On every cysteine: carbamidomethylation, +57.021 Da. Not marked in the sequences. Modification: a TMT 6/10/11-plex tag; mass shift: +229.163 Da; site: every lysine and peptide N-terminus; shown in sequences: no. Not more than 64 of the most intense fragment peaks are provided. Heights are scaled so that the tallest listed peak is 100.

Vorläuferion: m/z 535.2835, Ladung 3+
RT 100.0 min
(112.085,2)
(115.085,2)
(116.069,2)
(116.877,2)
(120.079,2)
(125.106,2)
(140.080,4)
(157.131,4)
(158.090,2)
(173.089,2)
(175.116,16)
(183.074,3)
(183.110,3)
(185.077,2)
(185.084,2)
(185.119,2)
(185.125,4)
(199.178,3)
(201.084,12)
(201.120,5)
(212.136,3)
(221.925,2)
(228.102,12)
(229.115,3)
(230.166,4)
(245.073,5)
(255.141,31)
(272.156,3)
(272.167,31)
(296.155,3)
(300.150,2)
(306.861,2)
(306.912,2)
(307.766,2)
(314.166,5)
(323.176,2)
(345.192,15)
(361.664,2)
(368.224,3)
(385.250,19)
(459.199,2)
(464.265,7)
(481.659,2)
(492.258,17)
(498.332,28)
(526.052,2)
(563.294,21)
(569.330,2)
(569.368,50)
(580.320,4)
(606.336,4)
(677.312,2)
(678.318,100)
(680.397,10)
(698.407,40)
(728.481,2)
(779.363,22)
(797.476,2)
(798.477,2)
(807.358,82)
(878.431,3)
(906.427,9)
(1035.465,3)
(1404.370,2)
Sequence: DFADEVEAIIPR (99%)
Calculated mass: 1602.8456 Da
Mass error: -10.6 ppm
Intensity explained: 89%
Cleavages seen: 11 of 11
Source protein: Ribonuclease P protein subunit p38 (Rpp38, Q80UU2)
Position in protein: 183-194
Protein's organism: Mus musculus
Observed mass: 1602.829 Da
Fragment matches: R-NH3 immonium 112.085 | F immonium 120.079 | internal AI-CO 157.131 | y1-NH3 158.090 | internal EA-CO 173.089 | y1 175.116 | internal EA-H2O 183.074 | internal AI 185.125 | internal EA 201.084 | internal EV-CO 201.120 | internal EV 229.115 | whole tag 230.166 | internal DE 245.073 | y2-NH3 255.141 | y2 272.167 | internal EAI-H2O 296.155 | internal VEA 300.150 | internal EAI 314.166 | b1 345.192 | y3-NH3 368.224 | y3 385.250 | a2 464.265 | b2 492.258 | y4 498.332 | b3 563.294 | y5 569.368 | b4 678.318 | y6-H2O 680.397 | y6 698.407 | a5 779.363 | y7 797.476 | b5 807.358 | a6 878.431 | b6 906.427 | b7 1035.465

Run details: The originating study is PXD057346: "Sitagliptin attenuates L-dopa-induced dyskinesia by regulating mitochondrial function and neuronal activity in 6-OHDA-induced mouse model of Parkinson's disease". Sample from Mus musculus. Digestion was done with trypsin. Instrument: Orbitrap Exploris 240; fragmentation: HCD.